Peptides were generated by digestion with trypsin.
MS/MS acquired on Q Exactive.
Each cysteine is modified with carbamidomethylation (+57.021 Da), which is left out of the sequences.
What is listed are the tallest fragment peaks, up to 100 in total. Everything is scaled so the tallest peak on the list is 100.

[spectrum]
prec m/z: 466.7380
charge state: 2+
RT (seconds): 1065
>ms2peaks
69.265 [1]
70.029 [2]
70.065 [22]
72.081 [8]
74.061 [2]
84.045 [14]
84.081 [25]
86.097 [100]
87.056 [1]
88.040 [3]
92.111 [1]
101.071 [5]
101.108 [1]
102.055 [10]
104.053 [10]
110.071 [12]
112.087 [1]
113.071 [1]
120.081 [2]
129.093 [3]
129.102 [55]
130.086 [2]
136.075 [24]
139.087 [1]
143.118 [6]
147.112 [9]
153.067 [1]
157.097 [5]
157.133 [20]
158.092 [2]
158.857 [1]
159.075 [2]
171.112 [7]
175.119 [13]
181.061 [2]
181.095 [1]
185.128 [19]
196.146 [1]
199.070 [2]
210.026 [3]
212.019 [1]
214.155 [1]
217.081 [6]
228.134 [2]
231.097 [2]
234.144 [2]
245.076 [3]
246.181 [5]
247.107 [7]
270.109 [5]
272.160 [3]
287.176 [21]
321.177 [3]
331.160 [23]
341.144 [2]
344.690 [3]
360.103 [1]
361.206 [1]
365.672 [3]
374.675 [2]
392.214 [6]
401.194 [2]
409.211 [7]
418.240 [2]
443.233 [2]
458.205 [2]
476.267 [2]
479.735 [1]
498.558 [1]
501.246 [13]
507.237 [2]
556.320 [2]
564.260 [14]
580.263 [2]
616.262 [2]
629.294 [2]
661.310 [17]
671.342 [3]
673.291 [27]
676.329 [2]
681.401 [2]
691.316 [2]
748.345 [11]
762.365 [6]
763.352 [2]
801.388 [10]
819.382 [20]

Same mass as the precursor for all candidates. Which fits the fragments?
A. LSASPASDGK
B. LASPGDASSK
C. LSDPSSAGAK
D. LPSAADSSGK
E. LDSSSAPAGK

Answer: B
Matches among the b and y ions: 5 for A, 13 for B, 2 for C, 3 for D and 2 for E.

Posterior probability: 99%
What each peak is: immonium P at 70.065, immonium K-NH3 at 84.081, immonium L/I at 86.097, immonium D at 88.040, immonium K at 101.108, y1-H2O+ at 129.102, y1-NH3+ at 130.086, y1+ at 147.112, a2+ at 157.133, internal-AS at 159.075, b2+ at 185.128, y2+ at 234.144, internal-PGD at 270.109, b3+ at 272.160, y3+ at 321.177, y7++ at 331.160, internal-PGDA at 341.144, y8-H2O++ at 365.672, y8++ at 374.675, y4+ at 392.214, y9-H2O++ at 401.194, y5+ at 507.237, y6+ at 564.260, y7+ at 661.310, y8+ at 748.345, y9+ at 819.382